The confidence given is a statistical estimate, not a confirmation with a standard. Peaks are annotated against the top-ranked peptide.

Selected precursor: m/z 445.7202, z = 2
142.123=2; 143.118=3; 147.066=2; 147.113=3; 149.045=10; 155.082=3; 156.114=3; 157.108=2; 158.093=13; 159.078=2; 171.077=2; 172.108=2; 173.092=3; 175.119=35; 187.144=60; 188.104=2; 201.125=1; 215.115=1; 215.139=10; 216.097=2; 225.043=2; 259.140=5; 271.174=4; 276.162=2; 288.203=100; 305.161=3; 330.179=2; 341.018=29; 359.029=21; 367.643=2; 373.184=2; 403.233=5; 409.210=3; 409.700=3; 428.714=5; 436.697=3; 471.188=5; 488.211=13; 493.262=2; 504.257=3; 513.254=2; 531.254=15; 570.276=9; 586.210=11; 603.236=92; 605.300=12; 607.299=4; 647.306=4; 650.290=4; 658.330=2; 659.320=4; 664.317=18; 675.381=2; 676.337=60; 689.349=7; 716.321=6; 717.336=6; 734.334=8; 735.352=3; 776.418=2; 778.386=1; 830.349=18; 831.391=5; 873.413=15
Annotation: y1 +R at 175.119 | y2 +L at 288.203 | y3 +D at 403.233 | y5 +ED at 647.306 | y6 +S at 734.334 | b3 +RSE at 373.184 | b4 +D at 488.211 | b5 +D at 603.236 | b6 +L at 716.321 | y1-H2O at 157.108 | y1-NH3 at 158.093 | y2-NH3 at 271.174 | b4-NH3 at 471.188 | b5-NH3 at 586.210
Match: RSEDDLR [99%]
Molecular formula: C34H59N13O15; Mass error: +0.5 ppm; Bond coverage: 6 of 6; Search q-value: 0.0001; From protein: Desmoplakin (DSP, P15924); Observed mass: 889.426 Da; Order not fixed by the main ion series: none

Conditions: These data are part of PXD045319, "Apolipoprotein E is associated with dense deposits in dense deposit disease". organism=Homo sapiens. Experimental condition: material: laser-microdissected glomeruli (FFPE kidney biopsy); clinical group: dense deposit disease. Proteolysis was carried out with trypsin.